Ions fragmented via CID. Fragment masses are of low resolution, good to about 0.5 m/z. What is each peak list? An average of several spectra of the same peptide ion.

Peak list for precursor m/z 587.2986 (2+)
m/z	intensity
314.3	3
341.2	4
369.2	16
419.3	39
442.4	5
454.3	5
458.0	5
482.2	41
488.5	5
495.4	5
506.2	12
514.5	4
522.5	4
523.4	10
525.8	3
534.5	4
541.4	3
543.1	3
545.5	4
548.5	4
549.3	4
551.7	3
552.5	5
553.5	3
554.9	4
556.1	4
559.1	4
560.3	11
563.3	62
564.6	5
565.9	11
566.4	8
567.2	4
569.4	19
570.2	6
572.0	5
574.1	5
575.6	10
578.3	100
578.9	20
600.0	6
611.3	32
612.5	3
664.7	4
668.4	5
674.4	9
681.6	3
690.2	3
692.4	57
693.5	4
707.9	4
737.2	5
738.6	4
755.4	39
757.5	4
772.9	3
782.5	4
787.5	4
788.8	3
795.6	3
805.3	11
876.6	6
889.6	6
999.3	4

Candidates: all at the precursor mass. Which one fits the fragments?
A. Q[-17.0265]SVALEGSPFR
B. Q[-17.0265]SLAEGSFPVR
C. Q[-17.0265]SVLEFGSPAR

It is A, Q[-17.0265]SVALEGSPFR. Matched fragment ions of the b and y series: 13 for A, 3 for B and 3 for C.

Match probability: 99%
Ions assigned: 341.2 a4 | 369.2 b4 | 419.3 y3 | 454.3 a5 | 482.2 b5 | 506.2 y4 | 563.3 y5 | 578.3 prec-H2O^2 | 611.3 b6 | 668.4 b7 | 674.4 y6-H2O | 692.4 y6 | 693.5 y6+i | 755.4 b8 | 787.5 y7-H2O | 805.3 y7